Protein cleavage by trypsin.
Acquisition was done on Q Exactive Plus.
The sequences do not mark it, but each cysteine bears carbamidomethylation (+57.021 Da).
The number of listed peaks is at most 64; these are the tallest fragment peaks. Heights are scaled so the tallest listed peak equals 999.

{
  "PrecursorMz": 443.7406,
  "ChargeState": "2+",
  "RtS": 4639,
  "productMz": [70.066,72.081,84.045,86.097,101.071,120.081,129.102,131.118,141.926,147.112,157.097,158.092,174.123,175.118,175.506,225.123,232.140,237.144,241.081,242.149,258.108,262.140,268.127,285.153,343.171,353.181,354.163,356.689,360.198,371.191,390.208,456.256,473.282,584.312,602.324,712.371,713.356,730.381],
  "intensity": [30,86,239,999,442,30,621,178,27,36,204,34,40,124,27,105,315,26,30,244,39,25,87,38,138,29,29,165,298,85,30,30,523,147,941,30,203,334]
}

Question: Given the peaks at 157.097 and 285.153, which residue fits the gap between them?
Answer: Observed difference: 128.056. Matching residue: glutamine (Q). Residue mass: 128.059.

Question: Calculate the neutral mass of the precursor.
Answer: With 1.00728 as the proton mass, (m/z − 1.00728) × 2 = 885.467 Da.

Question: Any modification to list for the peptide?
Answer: Yes, report carbamylation on the N-terminus.

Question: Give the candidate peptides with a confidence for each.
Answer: [+43.0058]-LQELQGR
Probability correct: 0.90
Also possible: none

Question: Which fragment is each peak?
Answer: E-H2O immonium = 84.045, L/I immonium = 86.097, Q immonium = 101.071, a1 = 129.102, b1 = 157.097, y1-NH3 = 158.092, y1 = 175.118, y2 = 232.140, y4++ = 237.144, internal LQ = 242.149, internal QE = 258.108, b2-NH3 = 268.127, b2 = 285.153, y3-NH3 = 343.171, internal QEL-H2O = 353.181, y6-H2O++ = 356.689, y3 = 360.198, internal QEL = 371.191, y4-NH3 = 456.256, y4 = 473.282, y5-H2O = 584.312, y5 = 602.324, y6-NH3 = 713.356, y6 = 730.381

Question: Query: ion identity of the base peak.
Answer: You are looking at L/I immonium at m/z 86.097, which corresponds to the immonium ion of leucine or isoleucine.